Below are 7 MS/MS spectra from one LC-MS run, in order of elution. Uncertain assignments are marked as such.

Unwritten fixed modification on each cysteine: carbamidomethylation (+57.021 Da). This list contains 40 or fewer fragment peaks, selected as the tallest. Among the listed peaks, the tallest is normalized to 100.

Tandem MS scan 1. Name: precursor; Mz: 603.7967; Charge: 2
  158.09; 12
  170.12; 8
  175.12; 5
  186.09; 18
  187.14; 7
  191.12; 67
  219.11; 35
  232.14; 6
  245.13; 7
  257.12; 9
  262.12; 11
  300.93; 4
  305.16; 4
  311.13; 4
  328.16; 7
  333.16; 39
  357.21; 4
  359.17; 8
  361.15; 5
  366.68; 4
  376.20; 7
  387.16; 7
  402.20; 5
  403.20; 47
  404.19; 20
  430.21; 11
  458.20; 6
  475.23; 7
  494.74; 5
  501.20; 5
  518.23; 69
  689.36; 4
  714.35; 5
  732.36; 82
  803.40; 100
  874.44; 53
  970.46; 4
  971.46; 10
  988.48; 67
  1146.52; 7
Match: AFNAAK[+86.0368]DGNGR, probability 0.90
PTMs: hydroxyisobutyrylation on K6
Peak identities: {"158.09": "y1-NH3", "175.12": "y1", "186.09": "internal NA", "191.12": "a2", "219.11": "b2", "232.14": "y2", "257.12": "internal NAA", "262.12": "internal FN", "305.16": "a3", "333.16": "b3", "357.21": "internal AAK[+86.0368]", "366.68": "y6++", "376.20": "a4", "387.16": "b4-NH3", "402.20": "y7++", "403.20": "y4", "404.19": "b4", "458.20": "b5-NH3", "475.23": "b5", "494.74": "y9++", "501.20": "y5-NH3", "518.23": "y5", "689.36": "b6", "714.35": "y6-H2O", "732.36": "y6", "803.40": "y7", "874.44": "y8", "970.46": "y9-H2O", "971.46": "y9-NH3", "988.48": "y9"}

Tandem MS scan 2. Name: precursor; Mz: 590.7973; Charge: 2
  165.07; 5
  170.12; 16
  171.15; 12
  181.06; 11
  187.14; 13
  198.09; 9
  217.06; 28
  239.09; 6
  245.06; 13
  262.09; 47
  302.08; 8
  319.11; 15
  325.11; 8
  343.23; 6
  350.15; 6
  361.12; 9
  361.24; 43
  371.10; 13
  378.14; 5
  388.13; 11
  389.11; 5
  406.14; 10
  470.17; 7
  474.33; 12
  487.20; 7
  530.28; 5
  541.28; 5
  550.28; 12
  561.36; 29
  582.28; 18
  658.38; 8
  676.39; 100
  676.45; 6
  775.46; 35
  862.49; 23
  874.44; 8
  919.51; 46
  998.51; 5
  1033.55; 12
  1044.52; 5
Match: M[+15.9949]NGSVDSIK[+86.0368]K, probability 0.90
PTMs: oxidation on M1 and hydroxyisobutyrylation on K9
Peak identities: {"198.09": "b2-CH4SO", "245.06": "b2-NH3", "262.09": "b2", "302.08": "b3-NH3", "319.11": "b3", "343.23": "y2-H2O", "361.24": "y2", "378.14": "a4", "388.13": "b4-H2O", "389.11": "b4-NH3", "406.14": "b4", "474.33": "y3", "487.20": "b5-H2O", "530.28": "internal DSIK[+86.0368]", "561.36": "y4", "582.28": "prec-NH3++", "658.38": "y5-H2O", "676.39": "y5", "775.46": "y6", "862.49": "y7", "919.51": "y8", "1033.55": "y9"}

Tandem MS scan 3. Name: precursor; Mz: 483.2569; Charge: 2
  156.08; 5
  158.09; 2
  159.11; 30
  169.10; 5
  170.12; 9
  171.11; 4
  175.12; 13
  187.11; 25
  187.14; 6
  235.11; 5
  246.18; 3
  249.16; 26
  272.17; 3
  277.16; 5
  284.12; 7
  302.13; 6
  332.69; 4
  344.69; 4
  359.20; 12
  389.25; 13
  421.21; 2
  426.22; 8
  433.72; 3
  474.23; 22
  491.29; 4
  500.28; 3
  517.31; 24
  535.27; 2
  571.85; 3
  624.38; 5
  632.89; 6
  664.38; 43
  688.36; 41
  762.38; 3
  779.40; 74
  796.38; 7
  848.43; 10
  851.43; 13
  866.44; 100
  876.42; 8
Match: VSDFQK[+86.0368]R, probability 0.90
PTMs: hydroxyisobutyrylation on K6
Peak identities: {"158.09": "y1-NH3", "159.11": "a2", "169.10": "b2-H2O", "175.12": "y1", "187.11": "b2", "284.12": "b3-H2O", "302.13": "b3", "332.69": "y4++", "389.25": "y2", "433.72": "y6++", "500.28": "y3-NH3", "517.31": "y3", "664.38": "y4", "762.38": "y5-NH3", "779.40": "y5", "848.43": "y6-H2O", "866.44": "y6"}

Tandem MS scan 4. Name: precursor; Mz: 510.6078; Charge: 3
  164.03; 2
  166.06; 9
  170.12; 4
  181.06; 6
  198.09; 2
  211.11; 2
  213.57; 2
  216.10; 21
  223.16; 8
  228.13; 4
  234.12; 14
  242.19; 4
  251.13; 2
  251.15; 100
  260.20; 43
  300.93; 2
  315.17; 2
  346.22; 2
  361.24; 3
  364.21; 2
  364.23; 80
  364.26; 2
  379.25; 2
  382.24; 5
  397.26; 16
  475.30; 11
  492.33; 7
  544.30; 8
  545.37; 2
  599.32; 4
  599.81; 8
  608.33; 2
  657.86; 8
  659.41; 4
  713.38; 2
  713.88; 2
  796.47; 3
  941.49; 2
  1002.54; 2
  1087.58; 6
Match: SQVQSGFHNLAK[+86.0368]K, probability 0.85
PTMs: hydroxyisobutyrylation on K12
Peak identities: {"198.09": "b2-H2O", "216.10": "b2", "315.17": "b3", "361.24": "y2", "544.30": "y9++", "545.37": "y4", "599.32": "y10-H2O++", "599.81": "y10-NH3++", "608.33": "y10++", "657.86": "y11++", "659.41": "y5", "713.38": "y12-NH3++", "713.88": "y12-NH3++ 13C", "796.47": "y6", "1087.58": "y9"}

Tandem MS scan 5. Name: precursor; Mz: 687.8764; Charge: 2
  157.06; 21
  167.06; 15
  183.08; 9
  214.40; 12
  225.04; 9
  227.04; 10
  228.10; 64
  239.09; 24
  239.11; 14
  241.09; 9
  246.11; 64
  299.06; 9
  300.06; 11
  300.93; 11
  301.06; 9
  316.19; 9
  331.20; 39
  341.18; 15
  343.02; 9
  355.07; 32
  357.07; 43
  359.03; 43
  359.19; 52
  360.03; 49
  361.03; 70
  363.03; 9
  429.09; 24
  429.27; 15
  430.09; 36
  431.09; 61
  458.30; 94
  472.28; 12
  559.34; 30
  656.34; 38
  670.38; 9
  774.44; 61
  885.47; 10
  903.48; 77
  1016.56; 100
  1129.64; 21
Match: SSAILESQTPK[+86.0368]K, probability 0.85
PTMs: hydroxyisobutyrylation on K11
Peak identities: {"157.06": "b2-H2O", "228.10": "b3-H2O", "246.11": "b3", "331.20": "a4", "341.18": "b4-H2O", "359.19": "b4", "458.30": "y3", "472.28": "b5", "559.34": "y4", "670.38": "y5-NH3", "774.44": "y6", "885.47": "y7-H2O", "903.48": "y7", "1016.56": "y8", "1129.64": "y9"}

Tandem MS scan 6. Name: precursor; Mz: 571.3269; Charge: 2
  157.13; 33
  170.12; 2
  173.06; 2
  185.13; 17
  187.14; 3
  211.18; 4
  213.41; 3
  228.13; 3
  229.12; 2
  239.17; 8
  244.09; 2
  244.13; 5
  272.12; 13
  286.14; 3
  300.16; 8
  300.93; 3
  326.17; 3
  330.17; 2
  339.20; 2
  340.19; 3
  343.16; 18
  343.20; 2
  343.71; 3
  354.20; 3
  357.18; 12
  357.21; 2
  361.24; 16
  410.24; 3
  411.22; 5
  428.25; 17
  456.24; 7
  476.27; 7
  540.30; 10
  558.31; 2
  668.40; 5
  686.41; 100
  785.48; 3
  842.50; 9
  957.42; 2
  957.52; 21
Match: ALDGVPLDK[+86.0368]K, probability 0.90
PTMs: hydroxyisobutyrylation on K9
Peak identities: {"157.13": "a2", "173.06": "internal DG", "185.13": "b2", "229.12": "internal LD", "272.12": "internal DGV", "286.14": "internal LDG", "300.16": "b3", "326.17": "internal PLD", "330.17": "internal DK[+86.0368]", "343.71": "y5++", "357.18": "b4", "361.24": "y2", "428.25": "a5", "456.24": "b5", "476.27": "y3", "540.30": "internal PLDK[+86.0368]", "668.40": "y5-H2O", "686.41": "y5", "785.48": "y6", "842.50": "y7", "957.52": "y8"}

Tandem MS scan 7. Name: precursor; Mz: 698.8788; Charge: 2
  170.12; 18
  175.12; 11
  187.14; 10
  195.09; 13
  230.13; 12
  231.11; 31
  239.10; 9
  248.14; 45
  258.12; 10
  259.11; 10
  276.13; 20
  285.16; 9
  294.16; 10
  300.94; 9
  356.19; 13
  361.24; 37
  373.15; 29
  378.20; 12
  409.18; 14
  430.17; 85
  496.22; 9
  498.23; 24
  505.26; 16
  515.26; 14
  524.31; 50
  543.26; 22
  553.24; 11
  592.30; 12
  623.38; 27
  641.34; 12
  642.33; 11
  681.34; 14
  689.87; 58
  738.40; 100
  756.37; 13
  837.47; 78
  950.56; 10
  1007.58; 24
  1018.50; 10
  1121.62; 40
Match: QFNGLVDVYK[+86.0368]K, probability 0.75; else QFNGLVDVYKK[+86.0368], probability 0.10
Localization is not certain.
Peak identities for the leading candidate: {"248.14": "a2", "258.12": "b2-H2O", "259.11": "b2-NH3", "276.13": "b2", "285.16": "internal NGL", "361.24": "y2", "373.15": "b3-NH3", "378.20": "internal YK[+86.0368]", "430.17": "b4-NH3", "524.31": "y3", "543.26": "b5-NH3", "592.30": "internal DVYK[+86.0368]", "623.38": "y4", "641.34": "b6-H2O", "642.33": "b6-NH3", "689.87": "prec-H2O++", "738.40": "y5", "756.37": "b7-H2O", "837.47": "y6", "950.56": "y7", "1007.58": "y8", "1018.50": "b9-H2O", "1121.62": "y9"}

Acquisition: Proteome-wide survey of lysine lactylation in the necrotrophic plant pathogen Botrytis cinerea. Mycelial proteins from a pooled set of cultures were digested, lactylated peptides were enriched with a pan anti-lactyllysine antibody and identified by LC-MS/MS; there is no comparison between conditions. Sample conditions: organism: Botrytis cinerea; strain: B05.10; material: mycelium; genotype: wild type; medium: YEPD; extract: anti-lactyllysine enriched tryptic peptides. Digest: trypsin. Instrument: Q Exactive HF (fragmentation by HCD).